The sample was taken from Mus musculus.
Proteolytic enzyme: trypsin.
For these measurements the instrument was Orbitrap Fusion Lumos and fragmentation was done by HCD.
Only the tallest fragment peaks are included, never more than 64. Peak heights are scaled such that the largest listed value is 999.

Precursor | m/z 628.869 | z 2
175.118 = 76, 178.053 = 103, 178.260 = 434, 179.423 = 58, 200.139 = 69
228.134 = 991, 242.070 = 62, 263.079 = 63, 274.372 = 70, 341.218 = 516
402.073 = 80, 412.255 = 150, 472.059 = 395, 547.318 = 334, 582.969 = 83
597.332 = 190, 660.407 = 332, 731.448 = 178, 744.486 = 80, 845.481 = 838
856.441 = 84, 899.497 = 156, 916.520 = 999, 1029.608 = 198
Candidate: (+43.01)-ALLANALTSALR
Confidence: 90%
Modified residues: carbamylation on the N-terminus
Elemental formula: C54H97N17O17
Calculated mass: 1255.7248 Da
Explained intensity: 74%
Bonds covered: 6 of 11
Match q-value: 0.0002
From protein: Transmembrane protein 33 (Tmem33, Q9CR67)
Position in protein: 58-69
Organism: Mus musculus
Observed mass: 1255.723 Da
Peak annotations: 175.12 y_1 | 200.14 a_2 | 228.13 b_2 | 341.22 b_3 | 412.26 b_4 | 547.32 y_5 | 597.33 b_6 | 660.41 y_6 | 845.48 y_8 | 899.50 y_9-NH3 | 916.52 y_9 | 1029.61 y_10